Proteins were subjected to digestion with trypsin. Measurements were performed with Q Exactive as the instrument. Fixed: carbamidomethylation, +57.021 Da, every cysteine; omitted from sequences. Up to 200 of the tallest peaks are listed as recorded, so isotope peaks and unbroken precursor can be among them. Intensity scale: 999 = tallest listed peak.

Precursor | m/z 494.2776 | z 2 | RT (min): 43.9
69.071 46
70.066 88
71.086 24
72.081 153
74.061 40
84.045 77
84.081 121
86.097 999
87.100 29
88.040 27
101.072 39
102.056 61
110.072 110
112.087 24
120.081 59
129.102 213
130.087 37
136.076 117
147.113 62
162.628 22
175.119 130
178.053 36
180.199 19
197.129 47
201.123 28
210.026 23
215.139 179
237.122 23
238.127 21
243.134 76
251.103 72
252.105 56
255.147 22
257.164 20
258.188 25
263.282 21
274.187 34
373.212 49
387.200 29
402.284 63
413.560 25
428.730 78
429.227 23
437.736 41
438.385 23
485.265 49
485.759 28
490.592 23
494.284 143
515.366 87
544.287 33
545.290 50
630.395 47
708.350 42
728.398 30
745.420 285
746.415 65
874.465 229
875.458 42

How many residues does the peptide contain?
The peptide has 8 residues.

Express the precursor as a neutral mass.
Taking the proton mass 1.00728 off the m/z and then multiplying by 2 gives 986.541 Da.

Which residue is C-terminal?
Arginine [R].

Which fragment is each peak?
{"175.119": "y1 +R", "274.187": "y2 +V", "402.284": "y3 +K", "515.366": "y4 +L", "258.188": "y4++", "630.395": "y5 +D", "745.420": "y6 +D", "373.212": "y6++", "874.465": "y7 +E", "437.736": "y7++", "243.134": "b2 +IE", "257.164": "y2-NH3", "728.398": "y6-NH3", "428.730": "y7-H2O++", "215.139": "a2", "485.759": "parent-NH3++", "72.081": "imm. V", "84.045": "imm. E-H2O", "84.081": "imm. K-NH3", "86.097": "imm. L/I", "88.040": "imm. D", "102.056": "imm. E", "112.087": "imm. R-NH3", "87.100": "imm. L/I isotope", "429.227": "y7-H2O++ isotope"}

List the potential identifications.
IEDDLKVR - 99%

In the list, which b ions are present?
b2.

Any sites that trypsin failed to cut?
1: after K6.

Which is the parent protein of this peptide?
V-type proton ATPase subunit C (VHA-C, Q9SDS7), residues 132 to 139 (other genes whose proteins hold it: 1).

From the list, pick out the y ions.
y1, y2, y3, y4, y5, y6 and y7.